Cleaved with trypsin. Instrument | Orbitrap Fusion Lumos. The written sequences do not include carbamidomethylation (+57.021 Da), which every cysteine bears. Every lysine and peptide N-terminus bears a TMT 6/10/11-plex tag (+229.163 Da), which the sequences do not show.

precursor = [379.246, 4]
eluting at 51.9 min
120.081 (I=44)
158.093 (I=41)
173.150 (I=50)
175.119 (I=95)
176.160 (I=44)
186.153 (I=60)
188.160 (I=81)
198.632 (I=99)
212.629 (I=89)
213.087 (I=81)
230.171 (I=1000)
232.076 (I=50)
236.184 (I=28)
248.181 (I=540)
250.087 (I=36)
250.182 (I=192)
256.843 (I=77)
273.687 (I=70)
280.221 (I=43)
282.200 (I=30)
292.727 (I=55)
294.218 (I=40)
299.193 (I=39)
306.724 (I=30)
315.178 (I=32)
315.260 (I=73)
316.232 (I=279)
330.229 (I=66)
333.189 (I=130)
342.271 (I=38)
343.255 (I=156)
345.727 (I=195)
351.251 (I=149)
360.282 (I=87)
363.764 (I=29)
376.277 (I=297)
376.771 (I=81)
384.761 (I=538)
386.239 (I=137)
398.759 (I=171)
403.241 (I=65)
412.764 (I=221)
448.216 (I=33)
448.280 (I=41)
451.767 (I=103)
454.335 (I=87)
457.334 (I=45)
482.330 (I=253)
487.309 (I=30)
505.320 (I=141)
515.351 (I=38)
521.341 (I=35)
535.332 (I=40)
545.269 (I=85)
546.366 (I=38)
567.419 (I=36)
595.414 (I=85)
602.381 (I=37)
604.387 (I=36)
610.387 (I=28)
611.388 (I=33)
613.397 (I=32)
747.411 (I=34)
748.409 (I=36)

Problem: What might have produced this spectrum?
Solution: LRLPDASRK (confident, 99%)

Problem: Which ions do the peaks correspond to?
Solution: 376.277 is y_1 | 345.727 is y_4^2 | 403.241 is y_5^2 | 451.767 is y_6^2 | 343.255 is b_1 | 250.182 is b_2^2 | 306.724 is b_3^2 | 412.764 is b_5^2 | 448.280 is b_6^2 | 515.351 is y_2-17 | 602.381 is y_3-17 | 482.330 is b_2-17 | 595.414 is b_3-17 | 315.260 is a_1 | 315.178 is int. ASR | 230.171 is whole tag

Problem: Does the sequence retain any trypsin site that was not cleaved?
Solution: 2 left uncut: after R2 and R8.

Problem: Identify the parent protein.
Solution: Microtubule-associated protein 1A (Map1a, Q9QYR6), residues 143 to 151.

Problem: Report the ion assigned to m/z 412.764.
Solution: The peak at m/z 412.764 belongs to b_5^2, i.e. the first 5 residues (LRLPD), charge 2+.